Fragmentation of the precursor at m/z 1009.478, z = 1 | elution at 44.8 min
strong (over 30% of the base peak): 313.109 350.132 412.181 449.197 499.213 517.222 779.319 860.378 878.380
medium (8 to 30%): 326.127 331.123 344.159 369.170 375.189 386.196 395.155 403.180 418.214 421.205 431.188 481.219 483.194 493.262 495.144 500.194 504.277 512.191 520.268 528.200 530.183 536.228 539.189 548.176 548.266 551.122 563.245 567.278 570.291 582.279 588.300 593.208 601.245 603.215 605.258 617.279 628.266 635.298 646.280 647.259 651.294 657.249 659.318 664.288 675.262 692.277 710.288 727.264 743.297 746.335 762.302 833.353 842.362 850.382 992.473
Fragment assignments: [(493.262, "y4+"), (331.123, "b3+"), (517.222, "b5+"), (664.288, "b6+"), (779.319, "b7+"), (878.380, "b8+"), (412.181, "b4-H2O+"), (499.213, "b5-H2O+"), (500.194, "b5-NH3+"), (646.280, "b6-H2O+"), (647.259, "b6-NH3+"), (860.378, "b8-H2O+"), (850.382, "a8+"), (350.132, "internal SFD"), (403.180, "internal ESVS"), (421.205, "internal SVSF"), (449.197, "internal VSFD")]
Match: NESVSFDVL
Est. probability: 99%
Competing matches: n/a
Elemental formula: C44H68N10O17
Explained intensity: 44%
Cleavages seen: 5 of 8
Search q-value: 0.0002
Source protein: 2'-5'-oligoadenylate synthase 2 (OAS2, P29728)
Taxon: Homo sapiens
Observed mass: 1008.471 Da
Order not fixed by the main ion series: N1-S3, V4-S5

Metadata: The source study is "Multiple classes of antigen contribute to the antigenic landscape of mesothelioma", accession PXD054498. The sample was sourced from Homo sapiens. Sample details: material: pleural effusion cells; clinical group: epithelioid malignant pleural mesothelioma; extract: HLA class I peptides (W6/32 immunoprecipitation). There was no protease digestion in this experiment. Run on Bruker Daltonics timsTOF series.